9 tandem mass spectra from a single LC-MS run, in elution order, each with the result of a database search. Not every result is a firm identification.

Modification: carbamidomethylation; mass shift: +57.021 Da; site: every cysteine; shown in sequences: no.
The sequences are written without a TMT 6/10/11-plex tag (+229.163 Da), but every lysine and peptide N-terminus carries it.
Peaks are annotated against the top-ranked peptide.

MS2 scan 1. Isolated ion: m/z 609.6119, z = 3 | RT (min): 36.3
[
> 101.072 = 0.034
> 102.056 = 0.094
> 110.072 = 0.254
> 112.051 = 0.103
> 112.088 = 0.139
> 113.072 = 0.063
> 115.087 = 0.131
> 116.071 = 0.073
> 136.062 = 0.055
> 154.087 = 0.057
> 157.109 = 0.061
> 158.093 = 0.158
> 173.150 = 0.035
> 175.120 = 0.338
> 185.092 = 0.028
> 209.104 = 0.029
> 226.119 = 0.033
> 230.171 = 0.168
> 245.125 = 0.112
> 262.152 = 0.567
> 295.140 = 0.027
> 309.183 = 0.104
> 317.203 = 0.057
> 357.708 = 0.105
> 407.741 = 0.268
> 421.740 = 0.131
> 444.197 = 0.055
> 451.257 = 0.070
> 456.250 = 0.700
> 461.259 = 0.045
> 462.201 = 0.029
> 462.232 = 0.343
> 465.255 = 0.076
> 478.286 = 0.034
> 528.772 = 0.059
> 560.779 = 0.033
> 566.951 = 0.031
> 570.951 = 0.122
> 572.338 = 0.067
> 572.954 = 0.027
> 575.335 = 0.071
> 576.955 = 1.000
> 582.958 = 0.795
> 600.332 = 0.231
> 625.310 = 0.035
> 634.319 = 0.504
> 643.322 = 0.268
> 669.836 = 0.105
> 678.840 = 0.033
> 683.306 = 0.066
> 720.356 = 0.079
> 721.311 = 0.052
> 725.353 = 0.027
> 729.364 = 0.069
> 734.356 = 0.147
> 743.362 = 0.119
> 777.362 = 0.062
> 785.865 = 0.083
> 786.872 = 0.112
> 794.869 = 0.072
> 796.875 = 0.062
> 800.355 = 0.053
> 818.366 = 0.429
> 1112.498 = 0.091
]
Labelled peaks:
175.120,y1 +R
262.152,y2 +S
462.232,y4 +AE
721.311,y7 +SGD
818.366,y8 +P
317.203,b1 +S
461.259,b3 +GS
309.183,b4^2+ +R
357.708,b5^2+ +P
421.740,b6^2+ +Q
683.306,b11^2+
157.109,y1-18
158.093,y1-17
245.125,y2-17
800.355,y8-18
444.197,y9-98^2+
1112.498,y11-98
600.332,b4-17
456.250,b7-98^2+
634.319,b11-98^2+
669.836,b12-98^2+
734.356,b13-98^2+
576.955,prec-98^3+
185.092,int PS
226.119,int PQ
101.072,immonium Q
102.056,immonium E
112.088,immonium R-17
230.171,cleaved tag
ID: SGSRPQS(+79.97)PSGDAESR
Certainty: high, 99%
Matched intensity: 63% | Backbone bonds with an ion: 10 of 14 | Protein: Kelch repeat and BTB domain-containing protein 11 (Kbtbd11, Q8BNW9) | Precursor neutral mass: 1825.814 Da

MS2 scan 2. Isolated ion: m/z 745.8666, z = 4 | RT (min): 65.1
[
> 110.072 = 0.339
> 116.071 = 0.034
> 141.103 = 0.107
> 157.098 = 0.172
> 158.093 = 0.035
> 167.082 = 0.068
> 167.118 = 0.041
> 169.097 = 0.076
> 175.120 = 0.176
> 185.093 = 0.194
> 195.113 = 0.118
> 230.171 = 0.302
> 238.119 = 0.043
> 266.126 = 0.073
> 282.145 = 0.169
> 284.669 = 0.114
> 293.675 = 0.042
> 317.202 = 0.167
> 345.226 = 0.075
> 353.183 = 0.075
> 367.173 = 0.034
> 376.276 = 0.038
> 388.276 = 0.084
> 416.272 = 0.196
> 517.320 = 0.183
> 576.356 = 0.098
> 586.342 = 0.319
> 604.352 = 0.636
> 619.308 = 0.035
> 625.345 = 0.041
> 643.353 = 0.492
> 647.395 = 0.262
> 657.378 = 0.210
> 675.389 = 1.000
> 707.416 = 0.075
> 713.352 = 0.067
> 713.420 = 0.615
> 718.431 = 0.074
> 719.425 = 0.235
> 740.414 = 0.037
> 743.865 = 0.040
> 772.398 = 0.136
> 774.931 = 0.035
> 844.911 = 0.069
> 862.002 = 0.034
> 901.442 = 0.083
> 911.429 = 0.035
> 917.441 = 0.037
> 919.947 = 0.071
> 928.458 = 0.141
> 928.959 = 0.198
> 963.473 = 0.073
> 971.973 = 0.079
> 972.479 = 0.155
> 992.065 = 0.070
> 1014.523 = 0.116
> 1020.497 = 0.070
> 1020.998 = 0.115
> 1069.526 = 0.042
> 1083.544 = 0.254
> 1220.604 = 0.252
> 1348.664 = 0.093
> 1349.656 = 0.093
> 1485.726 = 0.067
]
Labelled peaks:
175.120,y1 +R
345.226,y3 +GI
643.353,y6 +PSN
772.398,y7 +E
901.442,y8 +E
1014.523,y9 +L
317.202,b1 +S
416.272,b2 +V
517.320,b3 +T
604.352,b4 +S
675.389,b5 +A
158.093,y1-17
625.345,y6-18
1083.544,y10-98
1220.604,y11-98
1348.664,y12-98
1485.726,y13-98
928.458,y17-98^2+
971.973,y18-98^2+
1020.497,y19-98^2+
586.342,b4-18
657.378,b5-18
388.276,a2
576.356,a4
647.395,a5
141.103,int AP-28
157.098,int PS-28
167.082,int PS-18
167.118,int PP-28
169.097,int AP
185.093,int PS
195.113,int PP
266.126,int HQ
282.145,int PPS
353.183,int APPS
367.173,int THQ
110.072,immonium H
230.171,cleaved tag
928.959,y17-98^2+ M+1
972.479,y18-98^2+ M+1
1020.998,y19-98^2+ M+1
1349.656,y12-98 M+1
ID: SVTSAAPPSPATTHQHS(+79.97)LEEPSNGIR
Certainty: high, 99%
Matched intensity: 80% | Backbone bonds with an ion: 11 of 25 | Protein: A-kinase anchor protein 5 (Akap5, D3YVF0) | Precursor neutral mass: 2979.437 Da

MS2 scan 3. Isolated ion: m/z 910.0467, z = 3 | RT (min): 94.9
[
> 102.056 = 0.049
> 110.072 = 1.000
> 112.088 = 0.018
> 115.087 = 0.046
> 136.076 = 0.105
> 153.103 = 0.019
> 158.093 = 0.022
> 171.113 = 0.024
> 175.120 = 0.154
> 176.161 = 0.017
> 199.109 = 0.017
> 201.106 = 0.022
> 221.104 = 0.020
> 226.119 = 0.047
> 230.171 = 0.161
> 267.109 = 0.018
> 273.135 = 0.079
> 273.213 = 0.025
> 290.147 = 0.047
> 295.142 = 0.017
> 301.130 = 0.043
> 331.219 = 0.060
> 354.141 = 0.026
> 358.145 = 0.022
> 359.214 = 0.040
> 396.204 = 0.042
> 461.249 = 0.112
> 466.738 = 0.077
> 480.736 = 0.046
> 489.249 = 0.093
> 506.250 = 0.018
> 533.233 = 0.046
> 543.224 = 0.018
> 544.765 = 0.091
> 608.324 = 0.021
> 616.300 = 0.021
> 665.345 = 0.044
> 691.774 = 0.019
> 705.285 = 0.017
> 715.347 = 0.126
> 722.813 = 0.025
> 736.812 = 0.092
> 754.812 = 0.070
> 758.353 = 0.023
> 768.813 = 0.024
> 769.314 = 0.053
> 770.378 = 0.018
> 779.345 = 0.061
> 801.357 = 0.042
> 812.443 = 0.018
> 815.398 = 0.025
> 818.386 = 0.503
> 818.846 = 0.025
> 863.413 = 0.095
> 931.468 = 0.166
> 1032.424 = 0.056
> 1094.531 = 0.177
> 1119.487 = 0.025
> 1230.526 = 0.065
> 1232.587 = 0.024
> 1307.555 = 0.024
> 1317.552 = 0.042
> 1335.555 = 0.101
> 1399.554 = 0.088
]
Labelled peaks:
175.120,y1 +R
461.249,y4 +GQT
818.386,y7 +PME
931.468,y8 +L
1094.531,y9 +Y
616.300,y10^2+ +H
359.214,b1 +E
506.250,b2 +M(+15.99)
779.345,b5 +GTD
158.093,y1-17
801.357,y7-17
715.347,b5-64
1399.554,b11-98
768.813,b12-98^2+
331.219,a1
267.109,int EH
273.135,int HY-28
301.130,int HY
354.141,int SEH
358.145,int PME
543.224,int PMEGQ
102.056,immonium E
110.072,immonium H
112.088,immonium R-17
136.076,immonium Y
230.171,cleaved tag
ID: EM(+15.99)GTDGYS(+79.97)DSEHYLPMEGQTR
Certainty: low, 45%
Other candidates: EM(+15.99)GTDGYSDS(+79.97)EHYLPMEGQTR, low, 40%
The peaks do not settle the modification site.
Precursor neutral mass: 2727.118 Da

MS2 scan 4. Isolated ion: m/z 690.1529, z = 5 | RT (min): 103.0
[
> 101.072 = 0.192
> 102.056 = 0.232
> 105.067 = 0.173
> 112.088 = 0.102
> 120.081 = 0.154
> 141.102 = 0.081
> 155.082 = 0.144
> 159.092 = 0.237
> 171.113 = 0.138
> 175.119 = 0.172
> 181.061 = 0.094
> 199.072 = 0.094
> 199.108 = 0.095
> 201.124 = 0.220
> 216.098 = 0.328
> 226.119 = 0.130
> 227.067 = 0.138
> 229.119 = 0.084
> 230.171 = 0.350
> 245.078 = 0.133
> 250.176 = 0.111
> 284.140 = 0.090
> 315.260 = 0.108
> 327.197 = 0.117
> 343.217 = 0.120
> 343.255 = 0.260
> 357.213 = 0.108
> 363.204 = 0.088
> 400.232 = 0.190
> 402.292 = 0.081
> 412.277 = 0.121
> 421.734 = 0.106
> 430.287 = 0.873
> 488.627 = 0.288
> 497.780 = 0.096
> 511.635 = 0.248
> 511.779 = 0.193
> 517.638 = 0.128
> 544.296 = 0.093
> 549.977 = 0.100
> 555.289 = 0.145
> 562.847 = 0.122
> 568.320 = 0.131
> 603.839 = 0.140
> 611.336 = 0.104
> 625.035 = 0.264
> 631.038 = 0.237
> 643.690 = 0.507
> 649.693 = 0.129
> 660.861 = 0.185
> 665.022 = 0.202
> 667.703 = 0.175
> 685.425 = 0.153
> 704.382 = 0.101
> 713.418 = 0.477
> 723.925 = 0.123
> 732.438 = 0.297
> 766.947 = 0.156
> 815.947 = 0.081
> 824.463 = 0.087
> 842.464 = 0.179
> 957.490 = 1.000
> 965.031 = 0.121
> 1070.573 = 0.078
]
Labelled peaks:
175.119,y1 +R
400.232,y4 +PAG
327.197,y6^2+ +PR
562.847,y8^2+ +KN
732.438,y11^2+ +PLE
488.627,y11^3+
544.296,y12^3+ +S(+79.97)
343.255,b1 +L
430.287,b2 +S
713.418,b4 +PW
842.464,b5 +E
957.490,b6 +D
1070.573,b7 +L
723.925,y11-17^2+
766.947,y12-98^2+
412.277,b2-18
315.260,a1
402.292,a2
685.425,a4
171.113,int PT-28
199.108,int PT
201.124,int LS
216.098,int SQ
226.119,int PAG
227.067,int ED-18
229.119,int DL
245.078,int ED
284.140,int PW
101.072,immonium Q
102.056,immonium E
112.088,immonium R-17
159.092,immonium W
230.171,cleaved tag
ID: LSPWEDLSQAPTM(+15.99)DS(+79.97)PLEKNPRPAGR
Certainty: fairly high, 90%
Matched intensity: 61% | Backbone bonds with an ion: 12 of 25 | Protein: Phospholipid phosphatase-related protein type 2 (Plppr2, Q8VCY8) | Precursor neutral mass: 3445.728 Da

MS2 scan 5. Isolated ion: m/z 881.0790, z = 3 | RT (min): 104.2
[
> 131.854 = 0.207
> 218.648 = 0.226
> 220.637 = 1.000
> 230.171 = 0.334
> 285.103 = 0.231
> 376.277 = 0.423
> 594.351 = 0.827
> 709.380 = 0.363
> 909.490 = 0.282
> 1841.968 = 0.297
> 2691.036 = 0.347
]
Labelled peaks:
376.277,y1 +K
594.351,y3 +SM
709.380,y4 +D
909.490,y6 +SL
230.171,cleaved tag
ID: GDM(+15.99)IS(+79.97)QSGLSNSTESLDSMK
Certainty: very low, 25%
Other candidates: GDM(+15.99)ISQS(+79.97)GLSNSTESLDSMK, very low, 15%; GDM(+15.99)ISQSGLSNS(+79.97)TESLDSMK, very low, 5%; GDM(+15.99)ISQSGLS(+79.97)NSTESLDSMK, very low, 5%
The peaks do not settle the modification site.
Precursor neutral mass: 2640.215 Da

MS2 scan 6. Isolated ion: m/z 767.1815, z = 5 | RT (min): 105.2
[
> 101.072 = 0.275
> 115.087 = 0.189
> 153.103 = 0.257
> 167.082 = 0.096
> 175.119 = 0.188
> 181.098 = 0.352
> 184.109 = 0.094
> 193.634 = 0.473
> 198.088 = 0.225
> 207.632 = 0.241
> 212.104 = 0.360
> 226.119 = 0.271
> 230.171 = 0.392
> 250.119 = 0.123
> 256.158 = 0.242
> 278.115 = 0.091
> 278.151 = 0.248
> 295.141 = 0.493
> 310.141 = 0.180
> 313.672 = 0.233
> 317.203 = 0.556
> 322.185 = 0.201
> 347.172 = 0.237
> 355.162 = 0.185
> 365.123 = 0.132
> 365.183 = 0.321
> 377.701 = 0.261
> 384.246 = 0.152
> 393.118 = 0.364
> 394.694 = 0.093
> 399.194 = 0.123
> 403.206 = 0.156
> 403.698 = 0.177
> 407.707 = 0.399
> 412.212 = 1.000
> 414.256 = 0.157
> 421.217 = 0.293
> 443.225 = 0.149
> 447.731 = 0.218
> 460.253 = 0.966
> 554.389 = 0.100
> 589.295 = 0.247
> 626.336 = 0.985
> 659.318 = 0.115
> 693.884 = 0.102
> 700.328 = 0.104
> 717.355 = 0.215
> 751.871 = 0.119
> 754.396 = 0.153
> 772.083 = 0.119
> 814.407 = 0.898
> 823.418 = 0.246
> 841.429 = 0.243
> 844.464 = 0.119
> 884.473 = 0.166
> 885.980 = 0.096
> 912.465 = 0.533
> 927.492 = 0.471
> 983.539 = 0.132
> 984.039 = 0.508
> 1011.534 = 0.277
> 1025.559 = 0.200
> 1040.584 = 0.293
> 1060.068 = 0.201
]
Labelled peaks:
175.119,y1 +R
460.253,y4 +PTS
589.295,y5 +E
717.355,y6 +Q
814.407,y7 +P
407.707,y7^2+
927.492,y8 +L
885.980,y13^2+
984.039,y15^2+ +PV
317.203,b1 +S
414.256,b2 +P
626.336,b4 +PD
754.396,b5 +Q
841.429,b6 +S
912.465,b7 +A
1011.534,b8 +V
443.225,y4-17
700.328,y6-17
399.194,y7-17^2+
1025.559,y16-98^2+
823.418,b6-18
884.473,a7
983.539,a8
184.109,int PN-28
212.104,int PN
226.119,int PQ
310.141,int PPD
355.162,int PQE
393.118,int PNT(+79.97)
554.389,int PVK
101.072,immonium Q
230.171,cleaved tag
ID: SPPDQSAVPNT(+79.97)PPST(+79.97)PVKLEEDLPQEPTSR
Certainty: medium, 75%
Other candidates: SPPDQSAVPNTPPS(+79.97)T(+79.97)PVKLEEDLPQEPTSR, very low, 15%; SPPDQSAVPNT(+79.97)PPS(+79.97)TPVKLEEDLPQEPTSR, very low, 5%
The peaks do not settle the modification site.
Protein: Alpha-adducin (Add1, Q9QYC0) | Precursor neutral mass: 3830.871 Da

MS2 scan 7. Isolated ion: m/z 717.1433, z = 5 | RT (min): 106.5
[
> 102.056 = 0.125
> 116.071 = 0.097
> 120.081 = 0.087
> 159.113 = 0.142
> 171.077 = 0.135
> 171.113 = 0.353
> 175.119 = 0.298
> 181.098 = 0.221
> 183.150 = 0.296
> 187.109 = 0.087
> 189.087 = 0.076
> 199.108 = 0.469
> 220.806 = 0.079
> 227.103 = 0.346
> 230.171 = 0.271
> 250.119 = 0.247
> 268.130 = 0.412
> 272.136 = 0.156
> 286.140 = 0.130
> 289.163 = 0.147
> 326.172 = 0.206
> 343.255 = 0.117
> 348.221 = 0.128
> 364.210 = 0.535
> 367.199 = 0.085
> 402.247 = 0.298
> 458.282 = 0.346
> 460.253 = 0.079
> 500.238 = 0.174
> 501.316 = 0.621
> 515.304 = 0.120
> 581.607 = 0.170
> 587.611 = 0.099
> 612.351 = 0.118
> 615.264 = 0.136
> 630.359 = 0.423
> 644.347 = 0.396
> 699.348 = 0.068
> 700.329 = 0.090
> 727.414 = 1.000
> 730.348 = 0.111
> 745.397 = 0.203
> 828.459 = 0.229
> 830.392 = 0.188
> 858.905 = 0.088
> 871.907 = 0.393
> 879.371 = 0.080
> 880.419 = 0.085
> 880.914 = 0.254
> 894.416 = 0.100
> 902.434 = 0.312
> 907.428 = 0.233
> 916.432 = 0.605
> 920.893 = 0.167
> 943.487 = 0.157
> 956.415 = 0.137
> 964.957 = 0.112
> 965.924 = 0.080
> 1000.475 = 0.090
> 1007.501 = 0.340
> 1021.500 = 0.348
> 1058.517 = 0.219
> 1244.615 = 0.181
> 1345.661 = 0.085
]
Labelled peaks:
175.119,y1 +R
289.163,y2 +N
402.247,y3 +L
501.316,y4 +V
630.359,y5 +E
727.414,y6 +P
364.210,y6^2+
828.459,y7 +T
943.487,y8 +D
1058.517,y9 +D
1244.615,y11 +SV
1345.661,y12 +T
343.255,b1 +L
458.282,b2 +D
515.304,b3 +G
644.347,b4 +E
745.397,b5 +T
879.371,b14^2+
272.136,y2-17
612.351,y5-18
1000.475,b8-98
730.348,b12-98^2+
830.392,b14-98^2+
880.914,b15-98^2+
920.893,b15-18^2+
916.432,b16-98^2+
956.415,b16-18^2+
964.957,b17-98^2+
1021.500,b18-98^2+
159.113,int SV-28
171.077,int TS-18
171.113,int PT-28
181.098,int PT-18
187.109,int SV
189.087,int TS
199.108,int PT
227.103,int PE
268.130,int PTS-18
286.140,int PTS
326.172,int PEV
500.238,int PTSVD
615.264,int PTSVDD
102.056,immonium E
230.171,cleaved tag
ID: LDGETAS(+79.97)DSESRAETAPLPTSVDDTPEVLNR
Certainty: low, 60%
Other candidates: LDGETASDS(+79.97)ESRAETAPLPTSVDDTPEVLNR, very low, 20%; LDGETASDSES(+79.97)RAETAPLPTSVDDTPEVLNR, very low, 10%; LDGET(+79.97)ASDSESRAETAPLPTSVDDTPEVLNR, very low, 5%
The peaks do not settle the modification site.
Protein: Phosphatidate cytidylyltransferase 2 (Cds2, Q99L43) | Precursor neutral mass: 3580.680 Da

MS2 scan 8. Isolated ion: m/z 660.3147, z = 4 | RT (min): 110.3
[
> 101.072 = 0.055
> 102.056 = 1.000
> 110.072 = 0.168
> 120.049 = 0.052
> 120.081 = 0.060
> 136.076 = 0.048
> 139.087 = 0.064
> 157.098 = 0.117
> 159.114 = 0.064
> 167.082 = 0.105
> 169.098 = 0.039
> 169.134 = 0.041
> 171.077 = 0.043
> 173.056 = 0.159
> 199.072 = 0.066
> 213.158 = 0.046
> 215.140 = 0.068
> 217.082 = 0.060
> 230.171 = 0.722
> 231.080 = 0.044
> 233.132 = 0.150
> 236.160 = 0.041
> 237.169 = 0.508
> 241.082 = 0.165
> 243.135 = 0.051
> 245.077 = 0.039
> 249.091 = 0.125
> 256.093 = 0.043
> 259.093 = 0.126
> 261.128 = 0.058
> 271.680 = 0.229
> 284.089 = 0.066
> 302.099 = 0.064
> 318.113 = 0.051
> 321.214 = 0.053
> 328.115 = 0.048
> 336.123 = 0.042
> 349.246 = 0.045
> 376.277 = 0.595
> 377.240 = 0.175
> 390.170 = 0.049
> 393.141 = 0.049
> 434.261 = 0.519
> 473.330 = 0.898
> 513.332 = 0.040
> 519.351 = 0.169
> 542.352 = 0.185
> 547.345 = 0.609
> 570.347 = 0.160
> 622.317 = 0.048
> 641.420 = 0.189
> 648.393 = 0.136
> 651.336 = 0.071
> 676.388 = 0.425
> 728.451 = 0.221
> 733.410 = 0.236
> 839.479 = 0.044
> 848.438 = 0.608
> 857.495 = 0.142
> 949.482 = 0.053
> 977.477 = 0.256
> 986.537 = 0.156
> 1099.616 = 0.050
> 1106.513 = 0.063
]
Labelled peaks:
376.277,y1 +K
473.330,y2 +P
237.169,y2^2+
377.240,b1 +F
434.261,b2 +G
547.345,b3 +L
676.388,b4 +E
733.410,b5 +G
848.438,b6 +D
977.477,b7 +E
1106.513,b8 +E
542.352,y3-98
622.317,y3-18
271.680,y3-98^2+
641.420,y4-98
321.214,y4-98^2+
728.451,y5-98
857.495,y6-98
986.537,y7-98
1099.616,y8-98
349.246,a1
519.351,a3
648.393,a4
949.482,a7
173.056,int GD
199.072,int ES-18
215.140,int LE-28
217.082,int ES
231.080,int TM(+15.99)-18
233.132,int M(+15.99)L-28
241.082,int EE-18
243.135,int LE
245.077,int DE
249.091,int TM(+15.99)
259.093,int EE
261.128,int M(+15.99)L
284.089,int EGD-18
302.099,int EGD
318.113,int STM(+15.99)-18
336.123,int STM(+15.99)
390.170,int M(+15.99)LE
102.056,immonium E
120.081,immonium F
230.171,cleaved tag
ID: FGLEGDEESTM(+15.99)LEESVS(+79.97)PK
Certainty: high, 99%
Matched intensity: 88% | Backbone bonds with an ion: 10 of 18 | Protein: Talin-2 (Tln2, Q71LX4) | Precursor neutral mass: 2637.230 Da

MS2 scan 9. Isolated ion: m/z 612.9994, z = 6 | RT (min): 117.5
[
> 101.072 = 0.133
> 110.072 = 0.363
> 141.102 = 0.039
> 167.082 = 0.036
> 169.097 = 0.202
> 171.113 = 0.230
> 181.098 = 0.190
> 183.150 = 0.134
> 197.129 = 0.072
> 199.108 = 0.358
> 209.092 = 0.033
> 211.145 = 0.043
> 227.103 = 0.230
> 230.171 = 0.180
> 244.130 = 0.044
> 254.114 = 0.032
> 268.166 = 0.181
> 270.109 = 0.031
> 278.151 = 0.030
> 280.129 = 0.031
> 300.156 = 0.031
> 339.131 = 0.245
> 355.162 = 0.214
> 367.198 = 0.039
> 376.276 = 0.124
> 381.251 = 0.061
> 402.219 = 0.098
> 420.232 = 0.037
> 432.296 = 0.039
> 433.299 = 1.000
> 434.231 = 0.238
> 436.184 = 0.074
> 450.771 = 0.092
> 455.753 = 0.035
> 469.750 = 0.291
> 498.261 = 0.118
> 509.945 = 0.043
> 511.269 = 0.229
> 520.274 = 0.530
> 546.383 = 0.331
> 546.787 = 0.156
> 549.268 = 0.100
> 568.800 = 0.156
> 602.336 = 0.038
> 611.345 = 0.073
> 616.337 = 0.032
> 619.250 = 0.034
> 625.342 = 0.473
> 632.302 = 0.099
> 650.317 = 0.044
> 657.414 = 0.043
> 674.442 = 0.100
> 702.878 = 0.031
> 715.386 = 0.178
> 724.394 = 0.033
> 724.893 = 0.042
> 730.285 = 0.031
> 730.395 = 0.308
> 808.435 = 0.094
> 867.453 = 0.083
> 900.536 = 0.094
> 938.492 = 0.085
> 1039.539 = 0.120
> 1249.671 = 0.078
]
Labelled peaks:
376.276,y1 +K
433.299,y2 +G
546.383,y3 +I
674.442,y4 +Q
900.536,y6 +PE
450.771,y6^2+
402.219,b2 +GD
602.336,b4 +LS
730.395,b5 +Q
867.453,b6 +H
434.231,b6^2+
938.492,b7 +A
469.750,b7^2+
1039.539,b8 +T
520.274,b8^2+
568.800,b9^2+ +P
1249.671,b10 +L
625.342,b10^2+
724.394,b12^2+ +PT
808.435,b14^2+ +PA
657.414,y4-17
511.269,b8-18^2+
616.337,b10-18^2+
715.386,b12-18^2+
141.102,int PA-28
169.097,int PA
171.113,int AV
181.098,int TP-18
183.150,int PL-28
199.108,int TP
209.092,int PE-18
211.145,int PL
227.103,int PE
268.166,int PAV
270.109,int PGD
355.162,int PEQ
367.198,int PTPA
381.251,int PAVL
101.072,immonium Q
110.072,immonium H
230.171,cleaved tag
724.893,b12^2+ M+1
ID: GDLSQHATPLPTPAVLPGDSPIT(+79.97)PTPEQIGK
Certainty: low, 40%
Other candidates: GDLSQHATPLPTPAVLPGDS(+79.97)PITPTPEQIGK, very low, 35%; GDLSQHATPLPTPAVLPGDSPITPT(+79.97)PEQIGK, very low, 15%
The peaks do not settle the modification site.
Protein: Target of Myb1 membrane trafficking protein (Tom1, O88746) | Precursor neutral mass: 3671.953 Da

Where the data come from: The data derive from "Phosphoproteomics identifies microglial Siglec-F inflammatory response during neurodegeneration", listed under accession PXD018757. The sample was sourced from Mus musculus. The sample: method: TMT labelled, phosphopeptide enrichment, LC-MS/MS. Protease used: trypsin. Fragmentation technique: HCD.